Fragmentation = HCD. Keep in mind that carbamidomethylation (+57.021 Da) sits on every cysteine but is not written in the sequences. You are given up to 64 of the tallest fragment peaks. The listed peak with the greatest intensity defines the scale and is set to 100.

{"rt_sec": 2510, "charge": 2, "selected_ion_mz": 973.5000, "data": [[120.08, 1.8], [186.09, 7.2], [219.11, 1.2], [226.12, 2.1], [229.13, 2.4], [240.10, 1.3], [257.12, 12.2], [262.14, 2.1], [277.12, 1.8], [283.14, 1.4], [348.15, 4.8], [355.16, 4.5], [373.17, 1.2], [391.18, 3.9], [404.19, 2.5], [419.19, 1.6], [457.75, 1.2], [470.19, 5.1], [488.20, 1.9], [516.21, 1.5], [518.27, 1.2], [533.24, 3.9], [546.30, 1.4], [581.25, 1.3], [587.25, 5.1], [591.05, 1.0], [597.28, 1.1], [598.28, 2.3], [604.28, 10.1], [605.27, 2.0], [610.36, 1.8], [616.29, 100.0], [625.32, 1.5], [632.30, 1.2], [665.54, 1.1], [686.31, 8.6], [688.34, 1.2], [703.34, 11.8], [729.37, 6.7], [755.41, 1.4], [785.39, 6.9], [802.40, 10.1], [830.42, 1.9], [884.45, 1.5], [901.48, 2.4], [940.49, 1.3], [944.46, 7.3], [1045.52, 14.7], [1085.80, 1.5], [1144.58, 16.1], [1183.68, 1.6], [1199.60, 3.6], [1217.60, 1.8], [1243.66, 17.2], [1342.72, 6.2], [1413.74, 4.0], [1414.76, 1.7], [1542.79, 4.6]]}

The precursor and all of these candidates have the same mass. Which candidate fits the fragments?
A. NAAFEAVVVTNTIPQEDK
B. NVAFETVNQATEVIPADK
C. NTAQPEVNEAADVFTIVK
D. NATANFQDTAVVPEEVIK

Choice A (NAAFEAVVVTNTIPQEDK). Tally of matched b and y ions: 21 for A, 1 for B, 1 for C and 2 for D.

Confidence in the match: 0.99
Peak identities:
- imm(F), 120.08
- b2, 186.09
- int(AF), 219.11
- int(PQ), 226.12
- a3, 229.13
- b3-NH3, 240.10
- b3, 257.12
- y2, 262.14
- int(FE), 277.12
- int(AFE), 348.15
- int(PQE), 355.16
- y3-H2O, 373.17
- y3, 391.18
- b4, 404.19
- int(AAFE), 419.19
- int(PQED), 470.19
- b5-NH3, 516.21
- b5, 533.24
- b6-NH3, 587.25
- y5-H2O, 598.28
- b6, 604.28
- y5, 616.29
- b7-NH3, 686.31
- b7, 703.34
- y6, 729.37
- b8-NH3, 785.39
- b8, 802.40
- y7, 830.42
- b9-NH3, 884.45
- b9, 901.48
- y8, 944.46
- y9, 1045.52
- y10, 1144.58
- b12-H2O, 1199.60
- b12, 1217.60
- y11, 1243.66
- y12, 1342.72
- y13, 1413.74
- y14, 1542.79